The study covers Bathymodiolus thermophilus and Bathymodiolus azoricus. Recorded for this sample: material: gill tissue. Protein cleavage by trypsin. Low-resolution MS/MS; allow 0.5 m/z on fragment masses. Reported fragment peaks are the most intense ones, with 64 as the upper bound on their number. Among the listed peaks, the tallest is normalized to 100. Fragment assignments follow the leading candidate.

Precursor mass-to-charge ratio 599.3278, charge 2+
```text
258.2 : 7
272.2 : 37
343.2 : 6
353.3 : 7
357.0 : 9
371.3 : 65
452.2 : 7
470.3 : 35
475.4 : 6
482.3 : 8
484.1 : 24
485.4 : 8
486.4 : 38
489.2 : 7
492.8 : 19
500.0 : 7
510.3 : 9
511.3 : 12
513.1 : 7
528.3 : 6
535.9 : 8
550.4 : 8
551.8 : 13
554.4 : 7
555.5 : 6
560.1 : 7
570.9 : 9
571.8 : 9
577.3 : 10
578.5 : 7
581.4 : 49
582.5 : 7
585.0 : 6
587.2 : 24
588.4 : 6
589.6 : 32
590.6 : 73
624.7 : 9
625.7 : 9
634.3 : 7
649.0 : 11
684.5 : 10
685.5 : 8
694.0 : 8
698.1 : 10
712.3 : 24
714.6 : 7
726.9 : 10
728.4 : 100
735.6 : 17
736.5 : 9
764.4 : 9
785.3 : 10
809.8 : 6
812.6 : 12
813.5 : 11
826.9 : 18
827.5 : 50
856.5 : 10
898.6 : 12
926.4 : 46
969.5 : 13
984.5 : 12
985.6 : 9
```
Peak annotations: 486.4 y4, 728.4 y6 +EI, 827.5 y7 +V, 898.6 y8 +A, 969.5 y9 +A, 485.4 y9²⁺, 470.3 b5, 712.3 b7 +EI, 926.4 b9 +DV, 452.2 b5-H2O, 343.2 a4, 272.2 y2 or a3, 371.3 y3 or b4, 590.6 precursor-H2O²⁺
Match: LDAAVEIDVPR (confident)
Mods: none
Theoretical neutral mass: 1196.6401 Da
Precursor error: +0.8 ppm
Bonds covered: 6 of 10
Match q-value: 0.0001
Measured neutral mass: 1196.641 Da
Order not fixed by the main ion series: L1-D2, E6-I7, D8-V9, P10-R11